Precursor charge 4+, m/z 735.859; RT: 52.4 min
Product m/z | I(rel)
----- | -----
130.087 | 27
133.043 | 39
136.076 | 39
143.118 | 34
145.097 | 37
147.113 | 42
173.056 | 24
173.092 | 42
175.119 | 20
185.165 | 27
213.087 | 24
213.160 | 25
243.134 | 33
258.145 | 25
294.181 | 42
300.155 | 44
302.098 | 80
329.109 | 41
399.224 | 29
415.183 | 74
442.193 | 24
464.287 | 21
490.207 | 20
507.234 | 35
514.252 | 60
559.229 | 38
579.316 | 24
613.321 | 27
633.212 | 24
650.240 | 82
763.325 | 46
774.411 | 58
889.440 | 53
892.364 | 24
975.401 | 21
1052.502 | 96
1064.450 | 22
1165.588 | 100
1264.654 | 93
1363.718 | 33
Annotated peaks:
mz,ion
130.087,y1-NH3+
133.043,imm C(cam)
136.076,imm Y
145.097,internal TA-CO
147.113,y1+
173.056,internal DG
173.092,internal TA
185.165,internal LV-CO
213.160,internal LV
243.134,internal LE
258.145,y2-H2O+
300.155,internal GEL
302.098,internal DGE
399.224,internal GELV
415.183,internal DGEL
490.207,b4+
633.212,b5-NH3+
650.240,b5+
763.325,b6+
774.411,y6+
889.440,y7+
892.364,b7+
975.401,b8-H2O+
1052.502,y8+
1064.450,b9+
1165.588,y9+
1264.654,y10+
1363.718,y11+
First choice: KC(+57.02)SNC(+57.02)LETAVDGELVVLYDVNREEK, probability 99%
Formula: C123H202N34O45S2
Matched intensity: 76%
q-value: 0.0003
From protein: Inter-alpha-trypsin inhibitor heavy chain 2 (ITIH2, F7DAF6)
Taxon: Equus caballus
Observed mass: 2939.407 Da
Order not fixed by the main ion series: K1-N4, T8-A9, V10-L14, V20-E24

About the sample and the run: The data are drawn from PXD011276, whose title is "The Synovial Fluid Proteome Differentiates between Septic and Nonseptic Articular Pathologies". Organism: Equus caballus. The protease here was trypsin. Measured on Q Exactive.